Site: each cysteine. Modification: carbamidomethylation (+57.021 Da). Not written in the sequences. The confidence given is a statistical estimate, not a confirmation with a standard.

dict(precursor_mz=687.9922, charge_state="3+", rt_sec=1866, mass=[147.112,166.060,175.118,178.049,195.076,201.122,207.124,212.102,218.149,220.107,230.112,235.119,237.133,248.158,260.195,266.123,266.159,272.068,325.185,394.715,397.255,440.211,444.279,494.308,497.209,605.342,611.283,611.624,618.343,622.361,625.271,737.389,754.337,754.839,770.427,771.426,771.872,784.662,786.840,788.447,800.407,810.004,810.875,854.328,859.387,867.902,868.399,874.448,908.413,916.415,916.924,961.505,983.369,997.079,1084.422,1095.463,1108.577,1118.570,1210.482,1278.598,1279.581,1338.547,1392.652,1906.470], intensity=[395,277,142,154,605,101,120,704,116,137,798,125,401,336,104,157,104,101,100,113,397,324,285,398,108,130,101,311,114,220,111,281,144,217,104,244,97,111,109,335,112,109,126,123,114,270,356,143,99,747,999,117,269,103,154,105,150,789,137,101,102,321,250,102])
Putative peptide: TQPNLDNCPFHDQPHLK via the M+1 peak
Estimated confidence: 90%
Modified residues: only the fixed ones
Elemental formula: C89H133N27O28S
Monoisotopic mass: 2059.9534 Da
From protein: Cystatin-C (CST3, P01034)
Protein positions: 102-118
Taxon: Homo sapiens
Order taken from the database: T1-Q2, P9-F10
Marked peaks: 916.924 y15(2+) 13C; 230.112 b2; 1118.570 y9; 916.415 y15(2+); 212.102 b2-H2O; 494.308 y4; 397.255 y3; 147.112 y1; 868.399 y14(2+) 13C; 440.211 internal PNLD; 737.389 y6; 867.902 y14(2+); 1392.652 y11; 622.361 y5; 754.839 y12(2+) 13C; 754.337 y12(2+); 874.448 y7; 605.342 y5-NH3; 810.875 y13(2+); 235.119 internal PH; 207.124 internal PH-CO; 859.387 y14-NH3(2+); 625.271 internal PFHDQ; 497.209 internal PFHD; 260.195 y2; 611.283 y15(3+); 1278.598 y10; 325.185 internal PNL

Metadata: The material is from Homo sapiens. Conditions of this sample: material: urine; method: MStern blot, Q Exactive, 75 min gradient, DDA. Digestion: trypsin. Dissociation method: HCD.